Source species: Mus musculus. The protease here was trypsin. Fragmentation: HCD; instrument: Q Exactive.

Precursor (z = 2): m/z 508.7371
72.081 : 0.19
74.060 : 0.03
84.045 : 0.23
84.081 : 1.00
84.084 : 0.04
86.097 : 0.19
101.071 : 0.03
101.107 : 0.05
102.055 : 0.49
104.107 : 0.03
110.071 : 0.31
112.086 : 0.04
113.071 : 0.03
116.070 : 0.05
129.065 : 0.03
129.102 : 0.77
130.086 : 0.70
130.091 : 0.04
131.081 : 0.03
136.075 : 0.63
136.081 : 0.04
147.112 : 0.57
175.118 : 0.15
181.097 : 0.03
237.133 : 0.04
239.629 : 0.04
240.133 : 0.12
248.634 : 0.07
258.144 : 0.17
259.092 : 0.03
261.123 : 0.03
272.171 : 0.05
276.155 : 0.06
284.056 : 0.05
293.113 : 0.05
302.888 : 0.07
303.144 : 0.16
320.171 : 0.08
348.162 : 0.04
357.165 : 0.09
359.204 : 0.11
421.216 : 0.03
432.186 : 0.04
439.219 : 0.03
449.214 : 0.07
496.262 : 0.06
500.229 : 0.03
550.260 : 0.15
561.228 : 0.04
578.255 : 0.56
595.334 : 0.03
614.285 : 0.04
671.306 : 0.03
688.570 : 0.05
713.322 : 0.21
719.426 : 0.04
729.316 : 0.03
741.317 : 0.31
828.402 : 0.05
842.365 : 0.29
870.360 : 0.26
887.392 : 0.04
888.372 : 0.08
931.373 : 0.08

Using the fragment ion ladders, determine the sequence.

The precursor m/z of 508.7371 at charge 2+ translates to a neutral mass of 1015.460 Da.

y ladder, read from the C-terminal end, beginning with water plus a proton (19.018):
y1 147.112: +128.094 = K
y2 276.155: +129.043 = E
y3 439.219: +163.064 = Y
MH+ minus the last y ion: 577.25 = residues not identified by this step

The b ladder begins at 1.007 (a proton) and is read from the N-terminus:
b2 320.171: +319.164 = a gap, perhaps R + Y
b3 449.214: +129.043 = E
b4 578.255: +129.041 = E
b5 741.317: +163.062 = Y
b6 870.360: +129.043 = E
Final b -> MH+ less water: 128.10 = K

Partial sequence: [319.164]EEYEK.

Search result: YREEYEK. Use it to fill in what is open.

319.164 = YR (calculated 319.164)
Calculated mass 1015.461 Da; observed 1015.460 Da.

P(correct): 0.99
Ions assigned:
ion	m/z
y1	147.112
y2	276.155
y3	439.219
b2	320.171
b3	449.214
b4	578.255
b5	741.317
b6	870.360
y1-H2O	129.102
y1-NH3	130.086
y2-H2O	258.144
b2-NH3	303.144
b3-NH3	432.186
b4-NH3	561.228
a3	421.216
a4	550.260
a5	713.322
a6	842.365
internal-EE	259.092
internal-EY	293.113
imm E-H2O	84.045
imm K-NH3	84.081
imm K	101.107
imm E	102.055
imm R-NH3	112.086
imm Y	136.075